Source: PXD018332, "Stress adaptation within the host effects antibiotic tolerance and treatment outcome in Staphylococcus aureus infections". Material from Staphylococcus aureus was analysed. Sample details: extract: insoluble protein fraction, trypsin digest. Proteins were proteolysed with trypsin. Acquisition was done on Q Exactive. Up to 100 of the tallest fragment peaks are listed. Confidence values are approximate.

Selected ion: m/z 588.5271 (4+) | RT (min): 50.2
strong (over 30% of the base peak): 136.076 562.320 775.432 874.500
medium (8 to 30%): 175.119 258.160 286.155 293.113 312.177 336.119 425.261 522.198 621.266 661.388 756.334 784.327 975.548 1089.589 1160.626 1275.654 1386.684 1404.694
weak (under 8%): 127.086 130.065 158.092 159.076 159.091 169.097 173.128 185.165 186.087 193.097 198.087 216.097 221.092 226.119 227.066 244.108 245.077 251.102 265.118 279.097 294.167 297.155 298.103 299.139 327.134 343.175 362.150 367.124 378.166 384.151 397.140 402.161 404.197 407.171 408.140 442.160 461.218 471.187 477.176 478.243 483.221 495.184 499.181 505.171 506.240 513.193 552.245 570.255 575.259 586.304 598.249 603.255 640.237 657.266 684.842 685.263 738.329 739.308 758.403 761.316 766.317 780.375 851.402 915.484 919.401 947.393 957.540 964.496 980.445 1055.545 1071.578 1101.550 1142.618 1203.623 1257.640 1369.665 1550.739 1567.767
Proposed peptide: VWGYDYYEDANTVNVHIHR (prob. 0.99)
Molecular formula: C107H147N29O32
Calculated mass: 2350.0767 Da
Precursor mass error: +1.1 ppm
Bond coverage: 17 of 18
Stretches of unproven order: V1-W2
Marked peaks: 136.076 immonium Y; 158.092 y1-NH3; 159.091 immonium W; 175.119 y1; 186.087 int AN; 193.097 int GY-CO; 198.087 int NT-H2O; 216.097 int NT; 221.092 int GY; 227.066 int ED-H2O; 244.108 int WG; 245.077 int ED; 251.102 int YD-CO; 258.160 a2; 265.118 int YE-CO; 279.097 int YD; 286.155 b2; 293.113 int YE; 294.167 y2-H2O; 299.139 int YY-CO; 312.177 y2; 327.134 int YY; 336.119 int GYD; 343.175 b3; 402.161 int DANT; 407.171 int WGY; 408.140 int YED; 425.261 y3; 442.160 int YDY; 478.243 a4; 499.181 int GYDY; 506.240 b4; 522.198 int WGYD; 562.320 y4; 603.255 b5-H2O; 621.266 b5; 661.388 y5; 756.334 a6; 758.403 y6-NH3; 766.317 b6-H2O; 775.432 y6; 784.327 b6; 874.500 y7; 919.401 a7; 947.393 b7; 957.540 y8-H2O; 975.548 y8; 1071.578 y9-H2O; 1089.589 y9; 1142.618 y10-H2O; 1160.626 y10; 1257.640 y11-H2O; 1275.654 y11; 1386.684 y12-H2O; 1404.694 y12; 1550.739 y13-NH3; 1567.767 y13